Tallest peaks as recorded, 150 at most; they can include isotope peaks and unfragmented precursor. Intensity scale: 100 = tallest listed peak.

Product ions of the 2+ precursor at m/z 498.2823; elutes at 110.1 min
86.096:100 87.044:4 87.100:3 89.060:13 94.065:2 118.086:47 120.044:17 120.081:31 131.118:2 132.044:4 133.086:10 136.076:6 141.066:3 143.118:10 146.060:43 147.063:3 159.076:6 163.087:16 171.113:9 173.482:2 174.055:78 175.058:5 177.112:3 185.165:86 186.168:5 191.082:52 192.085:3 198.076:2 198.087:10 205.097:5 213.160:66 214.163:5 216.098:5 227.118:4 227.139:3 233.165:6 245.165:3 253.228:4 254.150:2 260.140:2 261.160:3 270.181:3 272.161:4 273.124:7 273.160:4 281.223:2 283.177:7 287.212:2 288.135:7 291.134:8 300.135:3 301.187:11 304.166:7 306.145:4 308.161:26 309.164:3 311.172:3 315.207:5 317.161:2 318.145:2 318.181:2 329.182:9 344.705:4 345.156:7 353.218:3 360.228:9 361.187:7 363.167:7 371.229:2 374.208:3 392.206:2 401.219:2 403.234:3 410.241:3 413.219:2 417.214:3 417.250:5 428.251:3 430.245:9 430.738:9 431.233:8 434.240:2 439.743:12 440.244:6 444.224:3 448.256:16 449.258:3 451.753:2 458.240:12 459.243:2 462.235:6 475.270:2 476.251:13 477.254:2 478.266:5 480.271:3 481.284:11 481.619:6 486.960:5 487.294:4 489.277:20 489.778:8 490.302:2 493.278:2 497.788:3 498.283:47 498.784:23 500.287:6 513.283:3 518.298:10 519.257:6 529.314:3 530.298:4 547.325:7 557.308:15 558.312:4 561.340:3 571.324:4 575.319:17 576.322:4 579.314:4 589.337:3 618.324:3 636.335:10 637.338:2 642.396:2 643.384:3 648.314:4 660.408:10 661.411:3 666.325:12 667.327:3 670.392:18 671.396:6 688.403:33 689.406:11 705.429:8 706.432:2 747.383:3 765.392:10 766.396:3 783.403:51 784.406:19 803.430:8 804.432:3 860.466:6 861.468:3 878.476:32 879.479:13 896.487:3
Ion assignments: immonium L/I (86.10), a2 (185.17), b2 (213.16), y7 (783.40), p²⁺ (498.28), y1 (118.09), b8 (878.48), p²⁺ 13C (498.78), p-H2O²⁺ (489.28), y7 13C (784.41), b6-H2O (575.32), y5 (557.31), b8 13C (879.48), int PEGPVW (666.33), y7-H2O (765.39), p-H2O²⁺ 13C (489.78), y2 (304.17), b8-H2O (860.47), y4 (500.29), a2 13C (186.17), b2 13C (214.16), b5-H2O (478.27), y5 13C (558.31), b6-H2O 13C (576.32), y8 (896.49), y7-H2O 13C (766.40), immonium L/I 13C (87.10), y3 (403.23), b8-H2O 13C (861.47), int PEGPVW 13C (667.33), int GPV (254.15)
Leading candidate: VLPEGPVWV
Conf.: confident
Formula: C49H74N10O12 | Monoisotopic mass: 994.5488 Da | Share of listed intensity explained: 42% | Protein: Basement membrane-specific heparan sulfate proteoglycan core protein (HSPG2, P98160) | Organism: Homo sapiens | Order not shown by the fragments: P3-E4

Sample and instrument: Organism of origin: Homo sapiens. Experimental condition: run type: fraction series; strain: SK-N-MC expressing HLA-A*02:01; material: cells; health: Ewing sarcoma; treatment: interferon gamma; dose: 100 IU/mL; time: 24 h; extract: HLA class I peptides (bb7.2 immunoprecipitation); fraction: 6. No protease was added before measurement. Tandem mass spectra were obtained on Orbitrap Fusion by means of HCD fragmentation.